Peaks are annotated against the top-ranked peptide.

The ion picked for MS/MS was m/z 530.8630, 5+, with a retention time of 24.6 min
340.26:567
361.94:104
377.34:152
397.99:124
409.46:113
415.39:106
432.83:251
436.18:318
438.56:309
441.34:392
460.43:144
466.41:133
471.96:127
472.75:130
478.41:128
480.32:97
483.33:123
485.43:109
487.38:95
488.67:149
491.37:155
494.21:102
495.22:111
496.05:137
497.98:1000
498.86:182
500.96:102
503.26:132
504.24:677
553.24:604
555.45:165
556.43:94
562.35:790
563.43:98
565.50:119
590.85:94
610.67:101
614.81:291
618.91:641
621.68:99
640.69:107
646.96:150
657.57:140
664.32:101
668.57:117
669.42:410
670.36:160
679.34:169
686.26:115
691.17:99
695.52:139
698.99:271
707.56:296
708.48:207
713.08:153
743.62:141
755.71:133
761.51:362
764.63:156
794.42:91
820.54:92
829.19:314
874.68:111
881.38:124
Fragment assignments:
m/z 340.26: y5^2+
m/z 436.18: y3
m/z 438.56: b12^3+
m/z 441.34: y7^2+
m/z 497.98: y8^2+
m/z 500.96: b9^2+
m/z 553.24: b15^3+
m/z 562.35: y9^2+
m/z 565.50: b10^2+
m/z 618.91: y10^2+
m/z 657.57: b12^2+
m/z 669.42: y11^2+
m/z 679.34: y5
m/z 713.08: y12^2+
m/z 761.51: y13^2+
m/z 764.63: b14^2+
m/z 794.42: y6
m/z 829.19: b15^2+
m/z 874.68: y15^2+
m/z 881.38: y7
Shortlist:
1. GHTHVDKKPEPSTLEISDDKC[+57.0215]TR, probability 99%
PTMs: carbamidomethylation on C21
Protein: OTU domain-containing protein 4 (Otud4, B2RRE7)
Location: 519-541
Order not shown by the fragments: G1-K8, D19-K20, C21-R23

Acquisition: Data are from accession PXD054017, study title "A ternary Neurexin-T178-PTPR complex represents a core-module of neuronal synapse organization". The study's record names Mus musculus and Rattus norvegicus. Recorded for this sample: material: brain membrane fraction; treatment: affinity purification with anti-GBRG2; method: Orbitrap Elite, CID top10. The protein sample was treated with trypsin for digestion. MS2 resolution: low (0.5 m/z tolerance).